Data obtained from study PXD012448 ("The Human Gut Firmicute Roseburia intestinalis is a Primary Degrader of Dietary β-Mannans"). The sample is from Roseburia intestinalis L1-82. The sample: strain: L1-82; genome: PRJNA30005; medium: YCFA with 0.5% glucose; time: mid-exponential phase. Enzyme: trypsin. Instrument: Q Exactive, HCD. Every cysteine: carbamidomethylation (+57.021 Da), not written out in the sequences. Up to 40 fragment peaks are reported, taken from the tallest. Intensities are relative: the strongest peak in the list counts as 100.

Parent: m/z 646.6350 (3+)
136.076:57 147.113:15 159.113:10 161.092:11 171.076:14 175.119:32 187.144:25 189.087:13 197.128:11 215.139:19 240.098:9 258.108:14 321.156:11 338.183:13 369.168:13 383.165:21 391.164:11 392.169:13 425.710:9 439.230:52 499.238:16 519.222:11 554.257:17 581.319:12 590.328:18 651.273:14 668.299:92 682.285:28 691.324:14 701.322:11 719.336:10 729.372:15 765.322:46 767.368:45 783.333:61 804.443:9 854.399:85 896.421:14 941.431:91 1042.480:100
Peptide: M(ox)KDAGYTITSSVNDTYR
Estimated confidence: 99%
Alternatives: -
Chemical formula: C81H128N22O31S; Calculated monoisotopic mass: 1936.8837 Da; Explained intensity: 86%; Bonds covered: 13 of 16; Precursor neutral mass: 1936.883 Da
Fragment ions: immonium Y at 136.08, TS-CO internal at 161.09, TS-H2O internal at 171.08, y1 at 175.12, TI-CO internal at 187.14, TS internal at 189.09, TI-H2O internal at 197.13, TI internal at 215.14, y2-NH3 at 321.16, y2 at 338.18, b7-H2O++ at 383.17, b3 at 391.16, b7++ at 392.17, y3 at 439.23, b9++ at 499.24, b5 at 519.22, y4 at 554.26, y5-NH3 at 651.27, y5 at 668.30, b6 at 682.29, b7-CH4SO at 719.34, b7-H2O at 765.32, y6 at 767.37, b7 at 783.33, y7 at 854.40, b8 at 896.42, y8 at 941.43, y9 at 1042.48